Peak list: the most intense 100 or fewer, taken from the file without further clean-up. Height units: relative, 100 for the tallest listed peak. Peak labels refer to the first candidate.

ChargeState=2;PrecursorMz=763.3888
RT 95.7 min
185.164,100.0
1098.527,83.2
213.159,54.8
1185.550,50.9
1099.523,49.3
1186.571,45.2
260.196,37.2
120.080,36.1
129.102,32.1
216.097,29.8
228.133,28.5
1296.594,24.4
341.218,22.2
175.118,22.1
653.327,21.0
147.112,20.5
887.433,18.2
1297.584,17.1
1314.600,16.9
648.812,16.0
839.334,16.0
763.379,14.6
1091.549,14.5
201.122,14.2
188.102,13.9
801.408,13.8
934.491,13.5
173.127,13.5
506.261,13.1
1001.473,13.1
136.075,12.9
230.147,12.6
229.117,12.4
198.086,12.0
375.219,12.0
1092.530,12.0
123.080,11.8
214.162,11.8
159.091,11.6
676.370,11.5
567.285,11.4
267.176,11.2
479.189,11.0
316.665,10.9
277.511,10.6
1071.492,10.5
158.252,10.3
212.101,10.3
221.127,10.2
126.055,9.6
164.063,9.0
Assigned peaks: 147.112 y(1) | 260.196 y(2) | 375.219 y(3) | 506.261 y(4) | 653.327 y(5) | 887.433 y(7) | 1001.473 y(8) | 1098.527 y(9) | 1185.550 y(10) | 213.159 b(2) | 341.218 b(3) | 129.102 y(1)-H2O | 1296.594 y(11)-NH3 | 185.164 a(2) | 188.102 int QS-CO | 198.086 int QS-H2O | 201.122 int DI-CO | 212.101 int PN | 216.097 int QS | 228.133 int VQ | 229.117 int DI | 120.080 imm. F | 214.162 b(2) iso1 | 1099.523 y(9) iso1
Putative IDs:
  LVQSPNSFFMDIK (99%)
Mods: none; Elemental formula: C70H108N16O20S; Calculated mass: 1524.7647 Da; Precursor mass error: -1.1 ppm; Explained intensity: 65%; Backbone bonds with an ion: 10 of 12; Observed mass: 1524.763 Da

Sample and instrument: Experimental condition: organism: bacterioplankton community (unclassified bacteria); material: seawater, 0.2-3 µm filter fraction (free-living bacteria); setting: coastal North Sea, 1 m depth, spring phytoplankton bloom; time: sampling day 7; time of day: 9 pm (late); fraction: gel slice 19. Cleavage enzyme: trypsin. Fragmentation: HCD; instrument: Q Exactive.